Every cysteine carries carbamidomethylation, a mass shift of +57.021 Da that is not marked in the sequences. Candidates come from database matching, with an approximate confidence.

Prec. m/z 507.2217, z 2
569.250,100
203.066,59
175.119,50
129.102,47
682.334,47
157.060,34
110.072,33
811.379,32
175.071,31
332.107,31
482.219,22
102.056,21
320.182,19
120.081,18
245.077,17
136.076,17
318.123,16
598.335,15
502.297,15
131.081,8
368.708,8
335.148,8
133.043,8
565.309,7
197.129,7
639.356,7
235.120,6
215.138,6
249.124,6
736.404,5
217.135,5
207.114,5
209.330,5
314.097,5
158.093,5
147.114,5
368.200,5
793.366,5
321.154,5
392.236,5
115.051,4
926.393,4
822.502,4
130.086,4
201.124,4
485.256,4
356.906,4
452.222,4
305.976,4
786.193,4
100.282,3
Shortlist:
1) SDELSFCR: 99%
Monoisotopic mass: 1012.4284 Da; Precursor error: +0.4 ppm; Bond coverage: 7 of 7; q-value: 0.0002; Protein: 1-phosphatidylinositol 4,5-bisphosphate phosphodiesterase gamma-2 (PLCG2, P16885); Order taken from the database: none
Explained peaks: immonium E at 102.056, immonium F at 120.081, immonium C(cam) at 133.043, y1-NH3 at 158.093, a2 at 175.071, y1 at 175.119, int LS at 201.124, b2 at 203.066, int DE at 245.077, b3-H2O at 314.097, y2-NH3 at 318.123, b3 at 332.107, y2 at 335.148, y3 at 482.219, y4 at 569.250, y5 at 682.334, y6-H2O at 793.366, y6 at 811.379, y7 at 926.393

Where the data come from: The sample analysed here came from Homo sapiens. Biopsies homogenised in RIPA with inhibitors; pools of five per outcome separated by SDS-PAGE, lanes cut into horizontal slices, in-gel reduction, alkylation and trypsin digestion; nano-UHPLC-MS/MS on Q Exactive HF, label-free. Experimental condition: run type: fraction series; material: kidney cortex biopsy, pooled; fraction: gel slice 06. The peptides result from digestion with trypsin. Source instrument: Q Exactive HF.